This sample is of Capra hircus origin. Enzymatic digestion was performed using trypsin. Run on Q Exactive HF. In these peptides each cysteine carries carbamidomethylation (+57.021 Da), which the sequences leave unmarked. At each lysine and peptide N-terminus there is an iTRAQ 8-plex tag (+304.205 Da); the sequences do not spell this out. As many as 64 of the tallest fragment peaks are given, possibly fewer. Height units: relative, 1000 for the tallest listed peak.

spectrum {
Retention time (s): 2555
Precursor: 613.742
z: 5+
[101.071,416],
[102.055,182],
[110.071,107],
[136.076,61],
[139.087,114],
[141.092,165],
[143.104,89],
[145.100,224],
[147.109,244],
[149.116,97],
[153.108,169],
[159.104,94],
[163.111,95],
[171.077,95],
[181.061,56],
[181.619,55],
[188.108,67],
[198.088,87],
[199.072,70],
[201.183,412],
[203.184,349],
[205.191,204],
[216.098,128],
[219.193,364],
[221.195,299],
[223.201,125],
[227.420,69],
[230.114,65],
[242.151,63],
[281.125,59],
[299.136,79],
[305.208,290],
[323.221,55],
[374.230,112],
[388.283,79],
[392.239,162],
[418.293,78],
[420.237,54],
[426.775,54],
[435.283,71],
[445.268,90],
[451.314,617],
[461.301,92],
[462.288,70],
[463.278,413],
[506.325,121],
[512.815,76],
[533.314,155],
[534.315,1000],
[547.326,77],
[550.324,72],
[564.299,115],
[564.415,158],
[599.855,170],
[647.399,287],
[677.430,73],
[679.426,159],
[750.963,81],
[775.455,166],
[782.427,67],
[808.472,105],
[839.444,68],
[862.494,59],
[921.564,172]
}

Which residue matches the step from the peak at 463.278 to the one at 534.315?
Observed 71.037, residue mass 71.037, matched to alanine (A).

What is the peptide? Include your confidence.
SAALQSTQSQEEFKLEDLK
Estimated confidence: almost certain

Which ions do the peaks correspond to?
y1+ +K at 451.31, y3+ +DL at 679.43, y4+ +E at 808.47, y5+ +L at 921.56, y6++ +K at 677.43, y7++ +F at 750.96, b1+ +S at 392.24, b2+ +A at 463.28, b3+ +A at 534.32, b4+ +L at 647.40, b5+ +Q at 775.46, b6+ +S at 862.49, b2-H2O+ at 445.27, a2+ at 435.28, a3+ at 506.33, immonium Q at 101.07, immonium E at 102.06, intact tag at 305.21

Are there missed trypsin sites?
1, located after K14.

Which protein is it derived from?
Axin interactor, dorsalization-associated protein (AIDA, A0A452DU64), residues 74 to 92.

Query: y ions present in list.
y1, y3, y4, y5, y6 and y7.

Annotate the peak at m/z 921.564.
m/z 921.564 is due to y5+, that is, the last 5 residues (LEDLK), charge 1+.